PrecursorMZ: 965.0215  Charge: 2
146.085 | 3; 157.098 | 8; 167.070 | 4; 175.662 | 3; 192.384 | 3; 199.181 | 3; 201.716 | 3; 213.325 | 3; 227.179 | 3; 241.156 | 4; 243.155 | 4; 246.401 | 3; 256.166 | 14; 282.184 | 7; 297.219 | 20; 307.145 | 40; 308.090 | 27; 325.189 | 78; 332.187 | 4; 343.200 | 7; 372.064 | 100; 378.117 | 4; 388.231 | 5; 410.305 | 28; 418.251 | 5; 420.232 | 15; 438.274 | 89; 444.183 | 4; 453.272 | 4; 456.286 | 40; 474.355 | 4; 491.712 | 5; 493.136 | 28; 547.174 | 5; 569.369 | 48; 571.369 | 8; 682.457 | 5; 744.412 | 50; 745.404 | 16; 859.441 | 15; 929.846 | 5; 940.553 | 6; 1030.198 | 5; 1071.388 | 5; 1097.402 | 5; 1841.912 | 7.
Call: [Carbamyl]-LVSLLLQEMDPNLIC[Carbamidomethyl]K (0.90)
Modified residues: carbamylation on the N-terminus and carbamidomethylation on C15
Molecular formula: C84H145N21O26S2
Calculated mass: 1928.0111 Da
Measured neutral mass: 1928.028 Da
Order not shown by the fragments: Q7-M9, P11-L13, C15-K16
Assigned peaks:
307.145 y2
420.232 y3
744.412 y6
859.441 y7
157.098 b1
256.166 b2
343.200 b3
456.286 b4
569.369 b5
682.457 b6
325.189 b3-H2O
438.274 b4-H2O

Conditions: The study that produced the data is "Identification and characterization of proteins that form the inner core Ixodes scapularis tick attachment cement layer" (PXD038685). The study covers Ixodes scapularis and Oryctolagus cuniculus. Conditions of this sample: extract: urea protein extract, trypsin digest. The sample was digested using trypsin. Data were collected on Q Exactive HF.